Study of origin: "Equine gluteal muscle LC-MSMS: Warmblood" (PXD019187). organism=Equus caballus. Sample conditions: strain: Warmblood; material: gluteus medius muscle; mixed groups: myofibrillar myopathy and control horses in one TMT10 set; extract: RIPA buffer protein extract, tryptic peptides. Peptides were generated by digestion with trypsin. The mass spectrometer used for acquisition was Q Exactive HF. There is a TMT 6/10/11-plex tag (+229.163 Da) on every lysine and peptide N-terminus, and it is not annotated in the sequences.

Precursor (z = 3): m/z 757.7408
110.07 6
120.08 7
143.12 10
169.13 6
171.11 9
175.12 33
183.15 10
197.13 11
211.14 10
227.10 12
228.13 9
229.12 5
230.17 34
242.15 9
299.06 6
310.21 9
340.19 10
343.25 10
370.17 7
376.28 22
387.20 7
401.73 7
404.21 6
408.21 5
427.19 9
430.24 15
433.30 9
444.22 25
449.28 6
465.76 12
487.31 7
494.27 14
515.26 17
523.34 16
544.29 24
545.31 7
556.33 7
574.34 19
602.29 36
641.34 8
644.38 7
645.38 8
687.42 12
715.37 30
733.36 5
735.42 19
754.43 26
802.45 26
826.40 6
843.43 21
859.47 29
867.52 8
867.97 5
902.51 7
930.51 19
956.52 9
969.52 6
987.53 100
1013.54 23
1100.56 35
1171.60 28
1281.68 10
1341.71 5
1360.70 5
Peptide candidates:
#1 IGSSLDGAGLASGLQLSAGPDR, probability 99%
Formula: C93[13C]4H164N27[15N]O34; Matched intensity: 64%; Cleavages seen: 19 of 21; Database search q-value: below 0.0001; Order not fixed by the main ion series: G2-S3, P20-D21
Fragment ions: 987.53 = b9, 602.29 = y6, 1100.56 = y11, 230.17 = cleaved tag, 175.12 = y1, 715.37 = y7, 859.47 = b7, 1171.60 = y12, 802.45 = b6, 444.22 = y4, 1013.54 = y10, 843.43 = y8, 930.51 = b8, 574.34 = b4, 515.26 = y5, 687.42 = b5, 143.12 = int(GL-CO), 343.25 = b1, 956.52 = y9, 427.19 = y4-NH3, 171.11 = int(GL), 242.15 = int(LQ), 556.33 = b4-H2O, 487.31 = b3, 370.17 = y3-NH3, 387.20 = y3, 902.51 = a8, 969.52 = b9-H2O, 826.40 = y8-NH3, 1341.71 = y14, 229.12 = int(LD)